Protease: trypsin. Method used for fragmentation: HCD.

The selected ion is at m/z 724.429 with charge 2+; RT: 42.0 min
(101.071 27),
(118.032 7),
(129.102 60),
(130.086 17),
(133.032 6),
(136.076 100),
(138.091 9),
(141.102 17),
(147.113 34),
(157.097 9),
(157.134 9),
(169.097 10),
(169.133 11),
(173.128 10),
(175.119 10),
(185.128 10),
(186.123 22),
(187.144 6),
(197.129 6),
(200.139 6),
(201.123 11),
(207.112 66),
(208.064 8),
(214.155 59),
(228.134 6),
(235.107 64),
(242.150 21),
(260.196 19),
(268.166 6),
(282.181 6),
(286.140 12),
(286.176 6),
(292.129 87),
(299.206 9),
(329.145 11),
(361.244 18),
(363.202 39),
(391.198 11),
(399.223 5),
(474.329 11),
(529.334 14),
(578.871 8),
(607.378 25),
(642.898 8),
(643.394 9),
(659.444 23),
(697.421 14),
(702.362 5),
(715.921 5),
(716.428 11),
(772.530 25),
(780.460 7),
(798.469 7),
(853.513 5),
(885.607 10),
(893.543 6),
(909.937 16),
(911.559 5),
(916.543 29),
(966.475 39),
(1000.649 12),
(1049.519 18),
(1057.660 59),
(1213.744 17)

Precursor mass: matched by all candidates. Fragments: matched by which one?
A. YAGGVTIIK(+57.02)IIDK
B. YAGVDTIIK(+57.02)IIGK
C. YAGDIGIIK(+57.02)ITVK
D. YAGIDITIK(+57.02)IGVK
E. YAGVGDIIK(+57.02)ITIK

E, which is YAGVGDIIK(+57.02)ITIK.

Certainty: 0.90
Marked peaks:
y1: 147.113
y2: 260.196
y3: 361.244
y4: 474.329
y5: 659.444
y6: 772.530
y7: 885.607
y9: 1057.660
y9^2: 529.334
y10^2: 578.871
y11: 1213.744
y11^2: 607.378
y12^2: 642.898
b2: 235.107
b3: 292.129
b4: 391.198
y1-H2O: 129.102
y1-NH3: 130.086
a2: 207.112
a4: 363.202
precursor-NH3^2: 715.921
internal GV: 157.097
internal AGV: 228.134
internal GDI: 286.140
internal IK(+57.02): 299.206
internal GVGD: 329.145
internal GDII: 399.223
immonium Y: 136.076
y12^2 13C: 643.394